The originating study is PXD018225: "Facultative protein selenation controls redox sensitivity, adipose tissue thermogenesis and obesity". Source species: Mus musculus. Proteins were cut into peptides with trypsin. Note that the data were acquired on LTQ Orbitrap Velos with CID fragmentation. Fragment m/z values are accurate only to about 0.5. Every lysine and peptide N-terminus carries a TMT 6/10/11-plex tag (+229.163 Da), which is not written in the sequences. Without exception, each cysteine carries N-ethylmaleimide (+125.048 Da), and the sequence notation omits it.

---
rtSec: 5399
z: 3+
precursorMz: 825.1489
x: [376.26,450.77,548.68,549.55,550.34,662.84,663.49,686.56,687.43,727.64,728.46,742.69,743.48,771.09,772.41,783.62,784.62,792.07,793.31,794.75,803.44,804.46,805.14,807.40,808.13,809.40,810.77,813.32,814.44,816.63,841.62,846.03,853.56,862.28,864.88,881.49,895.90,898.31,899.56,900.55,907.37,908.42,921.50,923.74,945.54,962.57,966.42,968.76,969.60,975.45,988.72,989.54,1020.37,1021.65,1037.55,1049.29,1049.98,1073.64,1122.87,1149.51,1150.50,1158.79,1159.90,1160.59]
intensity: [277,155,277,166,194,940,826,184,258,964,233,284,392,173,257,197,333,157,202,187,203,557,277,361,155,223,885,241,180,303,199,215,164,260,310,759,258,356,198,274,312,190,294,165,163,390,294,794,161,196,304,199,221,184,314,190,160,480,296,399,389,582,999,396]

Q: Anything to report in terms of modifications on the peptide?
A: No, nothing to report.

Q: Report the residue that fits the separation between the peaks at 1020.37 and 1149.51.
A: It works out to 129.14, which fits glutamate (E) (residue mass 129.04).

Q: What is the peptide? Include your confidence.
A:
- VTLKPVLDEICESSK 99%

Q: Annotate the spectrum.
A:
| m/z | ion |
|---|---|
| 376.26 | y1 |
| 550.34 | y3 |
| 907.37 | y5 |
| 1020.37 | y6 |
| 1149.51 | y7 |
| 966.42 | y12^2 |
| 900.55 | b4 |
| 450.77 | b4^2 |
| 662.84 | b8^2 |
| 727.64 | b9^2 |
| 898.31 | b11^2 |
| 962.57 | b12^2 |
| 1049.98 | b14^2 |
| 908.42 | y5 isotope |

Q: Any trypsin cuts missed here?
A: No.

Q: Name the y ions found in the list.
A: y1, y3, y5, y6, y7 and y12.